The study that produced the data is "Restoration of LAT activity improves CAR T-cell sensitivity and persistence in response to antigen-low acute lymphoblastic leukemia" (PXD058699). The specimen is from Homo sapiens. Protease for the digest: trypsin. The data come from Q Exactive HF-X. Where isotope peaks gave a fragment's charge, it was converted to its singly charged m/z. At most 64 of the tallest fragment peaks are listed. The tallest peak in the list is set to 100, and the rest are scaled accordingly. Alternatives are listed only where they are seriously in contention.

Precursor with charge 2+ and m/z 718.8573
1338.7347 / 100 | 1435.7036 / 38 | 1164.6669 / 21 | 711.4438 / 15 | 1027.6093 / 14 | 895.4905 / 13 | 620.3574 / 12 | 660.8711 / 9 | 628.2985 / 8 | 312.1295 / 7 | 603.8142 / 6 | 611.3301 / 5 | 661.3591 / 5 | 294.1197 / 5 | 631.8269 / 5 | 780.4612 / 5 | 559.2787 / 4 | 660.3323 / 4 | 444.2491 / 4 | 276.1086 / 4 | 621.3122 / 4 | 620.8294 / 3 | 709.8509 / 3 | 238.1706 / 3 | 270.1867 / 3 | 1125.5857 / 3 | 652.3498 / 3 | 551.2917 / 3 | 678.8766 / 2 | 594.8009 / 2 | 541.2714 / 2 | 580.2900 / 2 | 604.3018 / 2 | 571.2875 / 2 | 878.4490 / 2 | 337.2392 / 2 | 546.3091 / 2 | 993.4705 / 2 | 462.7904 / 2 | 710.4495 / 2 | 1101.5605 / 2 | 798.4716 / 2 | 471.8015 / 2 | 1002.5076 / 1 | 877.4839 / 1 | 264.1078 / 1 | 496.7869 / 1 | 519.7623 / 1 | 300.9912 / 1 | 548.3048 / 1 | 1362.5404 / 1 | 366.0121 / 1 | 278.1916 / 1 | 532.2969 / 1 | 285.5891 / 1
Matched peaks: {"y2 +SK[Label:2H(4)]": 238.1706, "y3 +V": 337.2392, "y6 +PR[Label:13C(6)]D": 711.4438, "y7 +S[Phospho]": 878.4490, "y8 +D": 993.4705, "y9 +K[Label:2H(4)]": 1125.5857, "y10^2 +H": 631.8269, "b3 +SSH": 312.1295, "b4 +K[Label:2H(4)]": 444.2491, "b5 +D": 559.2787, "y7-H3PO4": 780.4612, "y8-H3PO4": 895.4905, "y9-H3PO4": 1027.6093, "y10-H3PO4": 1164.6669, "b3-H2O": 294.1197, "b5-H2O": 541.2714, "b6-H3PO4": 628.2985, "b9-H3PO4": 1002.5076, "b10-H3PO4": 1101.5605, "b10-H3PO4^2": 551.2917, "b11-H3PO4^2": 594.8009, "parent-H2O^2": 709.8509}
Putative peptide: SSHK[Label:2H(4)]DS[Phospho]PR[Label:13C(6)]DVSK[Label:2H(4)] (prob. 99%)
Modifications: a SILAC label on K4, phosphorylation on S6, a heavy SILAC label on R8 and a SILAC label on K12
Calculated mass: 1435.7004 Da
Intensity explained: 35%
Cleavages seen: 7 of 11
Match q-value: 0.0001
Protein: U2 snRNP-associated SURP motif-containing protein (U2SURP, O15042)
Protein positions: 969-980
Species: Homo sapiens
Neutral mass: 1435.700 Da
Order taken from the database: P7-D9, S11-K12